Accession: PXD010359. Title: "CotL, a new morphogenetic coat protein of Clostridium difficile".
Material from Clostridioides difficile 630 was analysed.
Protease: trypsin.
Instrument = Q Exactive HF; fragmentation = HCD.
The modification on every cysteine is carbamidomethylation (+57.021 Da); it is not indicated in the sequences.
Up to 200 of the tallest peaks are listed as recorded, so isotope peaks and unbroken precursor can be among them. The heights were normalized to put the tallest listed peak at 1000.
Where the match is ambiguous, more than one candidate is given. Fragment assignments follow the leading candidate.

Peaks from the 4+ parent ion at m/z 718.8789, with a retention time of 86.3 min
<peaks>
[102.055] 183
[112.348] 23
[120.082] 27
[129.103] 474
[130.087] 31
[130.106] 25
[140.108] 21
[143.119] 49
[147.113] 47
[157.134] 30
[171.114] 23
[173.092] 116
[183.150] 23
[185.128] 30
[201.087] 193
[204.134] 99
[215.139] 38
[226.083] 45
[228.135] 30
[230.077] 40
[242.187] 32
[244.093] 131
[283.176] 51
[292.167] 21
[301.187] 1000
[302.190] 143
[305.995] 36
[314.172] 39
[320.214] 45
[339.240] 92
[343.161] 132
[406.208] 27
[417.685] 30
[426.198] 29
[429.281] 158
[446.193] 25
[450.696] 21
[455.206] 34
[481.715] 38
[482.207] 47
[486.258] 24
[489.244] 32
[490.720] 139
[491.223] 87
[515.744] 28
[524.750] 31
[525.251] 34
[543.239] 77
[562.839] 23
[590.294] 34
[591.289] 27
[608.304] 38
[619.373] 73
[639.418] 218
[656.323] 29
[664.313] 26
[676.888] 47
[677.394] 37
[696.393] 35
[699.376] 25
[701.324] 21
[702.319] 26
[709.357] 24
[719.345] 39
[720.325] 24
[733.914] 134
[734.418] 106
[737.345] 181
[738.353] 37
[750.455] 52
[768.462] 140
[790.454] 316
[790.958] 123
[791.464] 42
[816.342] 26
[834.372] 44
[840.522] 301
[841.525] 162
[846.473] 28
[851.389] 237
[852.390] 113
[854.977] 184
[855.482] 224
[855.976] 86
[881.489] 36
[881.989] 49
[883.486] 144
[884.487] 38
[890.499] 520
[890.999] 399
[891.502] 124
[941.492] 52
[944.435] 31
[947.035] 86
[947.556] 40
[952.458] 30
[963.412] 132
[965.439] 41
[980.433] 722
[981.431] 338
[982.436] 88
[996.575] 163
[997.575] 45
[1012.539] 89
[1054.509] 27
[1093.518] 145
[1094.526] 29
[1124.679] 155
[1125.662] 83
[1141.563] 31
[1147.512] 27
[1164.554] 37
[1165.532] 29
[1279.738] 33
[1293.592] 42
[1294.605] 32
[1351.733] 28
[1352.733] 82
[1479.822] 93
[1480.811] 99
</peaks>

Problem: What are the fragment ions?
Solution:
- y1, 147.113
- y2, 204.134
- y3, 301.187
- y4, 429.281
- y6, 639.418
- y6++, 320.214
- y7, 768.462
- y8, 883.486
- y9, 996.575
- y10, 1124.679
- y10++, 562.839
- y11++, 619.373
- y12++, 676.888
- y13++, 733.914
- y14++, 790.454
- y15++, 854.977
- y16++, 890.499
- y17++, 947.035
- b2, 292.167
- b3, 406.208
- b5, 608.304
- b6, 737.345
- b7, 851.389
- b7++, 426.198
- b8, 980.433
- b8++, 490.720
- b9, 1093.518
- b10, 1164.554
- b11, 1293.592
- y1-H2O, 129.103
- y1-NH3, 130.087
- y3-H2O, 283.176
- y7-H2O, 750.455
- y15-NH3++, 846.473
- y16-H2O++, 881.489
- y16-NH3++, 881.989
- b4-H2O, 489.244
- b5-H2O, 590.294
- b7-NH3, 834.372
- b7-NH3++, 417.685
- b8-NH3, 963.412
- b8-H2O++, 481.715
- b8-NH3++, 482.207
- b10-NH3, 1147.512
- internal IA-CO, 157.134
- internal AE-CO, 173.092
- internal IA, 185.128
- internal AE, 201.087
- internal EN-H2O, 226.083
- internal LN, 228.135
- internal ND, 230.077
- internal IK, 242.187
- internal EN, 244.093
- internal EIA, 314.172
- internal PIK, 339.240
- internal LND, 343.161
- internal KLDE, 486.258
- imm. E, 102.055
- y1-H2O isotope, 130.106
- y3 isotope, 302.190
- b8++ isotope, 491.223
- y12++ isotope, 677.394
- y13++ isotope, 734.418
- b6 isotope, 738.353
- y14++ isotope, 790.958
- y14++ 2nd isotope, 791.464
- b7 isotope, 852.390
- y15++ isotope, 855.482
- y15++ 2nd isotope, 855.976
- y8 isotope, 884.487
- y16++ isotope, 890.999
- y16++ 2nd isotope, 891.502
- b8 isotope, 981.431
- b8 2nd isotope, 982.436
- y9 isotope, 997.575
- b9 isotope, 1094.526
- b11 isotope, 1294.605

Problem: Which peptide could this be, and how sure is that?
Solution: KYNTTENEIAELNDIKLDEPIKPGK, confident

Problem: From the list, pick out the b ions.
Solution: b2, b3, b5, b6, b7, b8, b9, b10 and b11.

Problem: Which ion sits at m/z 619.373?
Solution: m/z 619.373 is due to y11++, that is, the last 11 residues (IKLDEPIKPGK), charge 2+.